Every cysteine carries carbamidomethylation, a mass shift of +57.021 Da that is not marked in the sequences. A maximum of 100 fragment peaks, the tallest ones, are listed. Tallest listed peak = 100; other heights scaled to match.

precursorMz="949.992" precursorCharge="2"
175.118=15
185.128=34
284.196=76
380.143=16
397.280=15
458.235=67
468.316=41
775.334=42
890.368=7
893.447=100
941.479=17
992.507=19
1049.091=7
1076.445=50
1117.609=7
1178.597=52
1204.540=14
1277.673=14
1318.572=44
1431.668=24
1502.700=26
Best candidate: AIVIALNKWDGMEPGER - 99%
PTMs: none
Molecular formula: C84H135N23O25S
Bonds covered: 11 of 16
Species: Pseudomonas putida
Order not shown by the fragments: A1-I2, G11-E13, P14-E16
Peak assignments:
284.196 b3
458.235 y4
1076.445 y9
1318.572 y11
775.334 y7
468.316 b5
185.128 b2
1502.700 y13
1431.668 y12
941.479 precursor-NH3++
397.280 b4
175.118 y1
1204.540 y10
890.368 y8

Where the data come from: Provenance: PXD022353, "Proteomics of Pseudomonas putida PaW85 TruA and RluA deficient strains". Sample origin: Pseudomonas putida KT2440. Conditions of this sample: strain: PaW85 (KT2440 isogenic); material: whole cells; genotype: rluA deletion; medium: M9 glucose + casamino acids; time: mid-log phase. Protease used: trypsin. For these measurements the instrument was LTQ Orbitrap XL.